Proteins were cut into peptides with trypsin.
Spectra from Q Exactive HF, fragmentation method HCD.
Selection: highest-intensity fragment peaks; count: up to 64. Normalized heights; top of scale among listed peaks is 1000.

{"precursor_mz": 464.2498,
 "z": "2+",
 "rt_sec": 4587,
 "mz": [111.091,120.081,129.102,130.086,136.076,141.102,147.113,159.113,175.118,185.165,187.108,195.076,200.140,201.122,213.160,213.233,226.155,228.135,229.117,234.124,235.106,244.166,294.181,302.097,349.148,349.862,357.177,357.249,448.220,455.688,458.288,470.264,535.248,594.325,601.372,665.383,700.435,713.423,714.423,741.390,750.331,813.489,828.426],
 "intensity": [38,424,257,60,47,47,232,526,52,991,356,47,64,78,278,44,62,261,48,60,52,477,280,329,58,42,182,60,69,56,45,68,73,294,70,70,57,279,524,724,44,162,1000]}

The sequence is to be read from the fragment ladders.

The uncharged mass of the precursor at m/z 464.2498 (2+) is 926.485 Da.

y ions: C-terminus first, starting mass water plus a proton (19.018):
y1 147.113: +128.095 = K
y2 294.181: +147.068 = F
y 594.325: +300.144 = an unread stretch
y 741.390: +147.065 = F
y 828.426: +87.036 = S
Final y -> MH+: 99.07 = V

Take a proton (1.007) as the start and read the b series from the N-terminus:
b2 187.108: +186.101 = a gap that could be S + V
b 535.248: +348.140 = an unread stretch
From the last b ion to the whole peptide (MH+, less water): 374.23 = an unread stretch

b 535.248 plus y 594.325 differs from the neutral mass plus two protons by 201.07 = a gap that could be N + S
b 535.248 plus y 294.181 differs from the neutral mass plus two protons by 99.07 = V

Putting the steps together: VSF(201.07 Da)VFK. This is not a full sequence.

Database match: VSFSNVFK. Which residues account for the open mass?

- SN: calculated 201.075, observed 201.07
Whole peptide: calculated 926.486 Da, measured 926.485.

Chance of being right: 0.99
Ions assigned: 828.426: y7; 741.390: y6; 159.113: a2; 120.081: immonium F; 187.108: b2; 594.325: y5; 294.181: y2; 129.102: y1-H2O; 147.113: y1; 535.248: b5; 448.220: internal-FSNV; 130.086: y1-NH3; 235.106: internal-SF